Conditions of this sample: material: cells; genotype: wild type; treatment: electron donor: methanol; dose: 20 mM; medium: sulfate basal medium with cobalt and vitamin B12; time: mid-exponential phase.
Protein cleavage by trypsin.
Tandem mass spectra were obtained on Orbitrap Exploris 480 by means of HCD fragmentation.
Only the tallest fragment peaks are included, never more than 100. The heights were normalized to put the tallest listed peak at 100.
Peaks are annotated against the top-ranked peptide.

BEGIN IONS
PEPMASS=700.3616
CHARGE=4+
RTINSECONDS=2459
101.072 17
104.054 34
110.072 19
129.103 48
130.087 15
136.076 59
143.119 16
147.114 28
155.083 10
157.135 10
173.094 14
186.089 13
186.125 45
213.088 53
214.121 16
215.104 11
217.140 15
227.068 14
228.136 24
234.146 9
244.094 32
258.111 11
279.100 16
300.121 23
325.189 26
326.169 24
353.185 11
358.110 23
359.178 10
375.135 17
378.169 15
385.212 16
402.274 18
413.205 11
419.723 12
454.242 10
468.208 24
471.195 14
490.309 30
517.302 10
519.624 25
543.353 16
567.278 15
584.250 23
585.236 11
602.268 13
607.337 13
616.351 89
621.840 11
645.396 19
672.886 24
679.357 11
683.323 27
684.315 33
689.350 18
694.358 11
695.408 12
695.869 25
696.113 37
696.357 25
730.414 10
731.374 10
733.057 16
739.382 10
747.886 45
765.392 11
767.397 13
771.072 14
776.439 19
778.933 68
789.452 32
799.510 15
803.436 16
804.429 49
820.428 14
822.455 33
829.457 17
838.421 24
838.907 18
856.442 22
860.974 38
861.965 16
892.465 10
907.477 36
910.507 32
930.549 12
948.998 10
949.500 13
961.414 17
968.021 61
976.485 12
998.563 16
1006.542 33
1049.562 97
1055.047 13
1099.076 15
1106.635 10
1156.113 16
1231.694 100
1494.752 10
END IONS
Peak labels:
- 147.11: y1
- 402.27: y4
- 517.30: y5
- 645.40: y6
- 776.44: y7
- 907.48: y8
- 454.24: y8++
- 1006.54: y9
- 621.84: y11++
- 679.36: y12++
- 1494.75: y13
- 747.89: y13++
- 804.43: y14++
- 860.97: y15++
- 910.51: y16++
- 607.34: y16+++
- 968.02: y17++
- 1049.56: y18++
- 1099.08: y19++
- 733.06: y19+++
- 1156.11: y20++
- 771.07: y20+++
- 244.09: b2
- 375.14: b3
- 602.27: b5
- 129.10: y1-H2O
- 130.09: y1-NH3
- 739.38: y13-NH3++
- 227.07: b2-NH3
- 358.11: b3-NH3
- 471.20: b4-NH3
- 584.25: b5-H2O
- 585.24: b5-NH3
- 683.32: b6-H2O
- 684.32: b6-NH3
- 961.41: b8-H2O
- 838.91: b14-NH3++
- 101.07: a1
- 695.87: prec-H2O++++
- 696.11: prec-NH3++++
- 186.13: int NV-CO
- 214.12: int NV
- 215.10: int DV
- 228.14: int LN
- 279.10: int YD
- 359.18: int MLN
- 378.17: int VYD
- 104.05: immonium M
- 110.07: immonium H
- 136.08: immonium Y
- 696.36: prec-NH3++++ iso1
First choice: QDMLNVYDVLLHDHVVMMKDAALK - 99%
Mods: none
Formula: C123H200N32O36S3
Mass error: +7.4 ppm
Matched intensity: 55%
Backbone bonds with an ion: 19 of 23
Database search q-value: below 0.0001
Observed mass: 2797.417 Da
Probable second peptide in the scan: EAGIDVVTALNASPDIPGFMGAKPIVSK/4 at m/z 700.13, with y2 234.15, b3 258.11, y5 543.35, y8 799.51, b9 856.44, y9 930.55, y12 1231.69